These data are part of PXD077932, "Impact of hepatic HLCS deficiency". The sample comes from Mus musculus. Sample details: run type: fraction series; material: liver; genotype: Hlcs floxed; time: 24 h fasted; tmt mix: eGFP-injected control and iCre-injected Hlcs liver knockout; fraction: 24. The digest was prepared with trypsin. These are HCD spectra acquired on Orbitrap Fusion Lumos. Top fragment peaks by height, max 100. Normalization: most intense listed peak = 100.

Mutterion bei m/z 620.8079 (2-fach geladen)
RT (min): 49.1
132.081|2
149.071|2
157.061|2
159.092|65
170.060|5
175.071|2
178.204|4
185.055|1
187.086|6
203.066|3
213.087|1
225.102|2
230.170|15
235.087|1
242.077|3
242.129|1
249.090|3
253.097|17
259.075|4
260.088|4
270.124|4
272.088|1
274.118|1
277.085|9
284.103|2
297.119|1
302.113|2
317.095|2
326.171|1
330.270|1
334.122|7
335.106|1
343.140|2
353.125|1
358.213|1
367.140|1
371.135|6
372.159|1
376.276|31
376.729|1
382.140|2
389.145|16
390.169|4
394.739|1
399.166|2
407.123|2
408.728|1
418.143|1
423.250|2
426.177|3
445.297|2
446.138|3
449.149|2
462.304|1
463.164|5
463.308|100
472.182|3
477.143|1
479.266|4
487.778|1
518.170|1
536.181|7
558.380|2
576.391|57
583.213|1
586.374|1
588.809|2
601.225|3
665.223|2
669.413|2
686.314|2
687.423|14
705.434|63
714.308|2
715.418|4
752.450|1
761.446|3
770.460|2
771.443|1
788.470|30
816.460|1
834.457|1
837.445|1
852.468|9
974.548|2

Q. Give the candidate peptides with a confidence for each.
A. SDWM[Oxidation]ELSK[TMT6plex] (prob. 99%)

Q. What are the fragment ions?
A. {"y1": 376.276, "y2": 463.308, "y3": 576.391, "y4": 705.434, "y5": 852.468, "b2": 203.066, "b3": 389.145, "b4": 536.181, "b5": 665.223, "y2-H2O": 445.297, "y3-H2O": 558.380, "y4-H2O": 687.423, "y5-CH4SO": 788.470, "y5-H2O": 834.457, "y6-CH4SO": 974.548, "b2-H2O": 185.055, "b3-H2O": 371.135, "b4-CH4SO": 472.182, "b4-H2O": 518.170, "b5-CH4SO": 601.225, "b6-CH4SO": 714.308, "a2": 175.071, "precursor-CH4SO++": 588.809, "internal M[Oxidation]E-CO": 249.090, "internal M[Oxidation]E-H2O": 259.075, "internal DW-CO": 274.118, "internal M[Oxidation]E": 277.085, "internal DW": 302.113, "internal WM[Oxidation]": 334.122, "internal M[Oxidation]EL-H2O": 372.159, "internal M[Oxidation]EL": 390.169, "internal DWM[Oxidation]": 449.149, "internal WM[Oxidation]E": 463.164, "imm. W": 159.092, "tag ion": 230.170}

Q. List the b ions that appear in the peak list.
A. b2, b3, b4 and b5.

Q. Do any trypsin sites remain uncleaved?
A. Zero missed sites.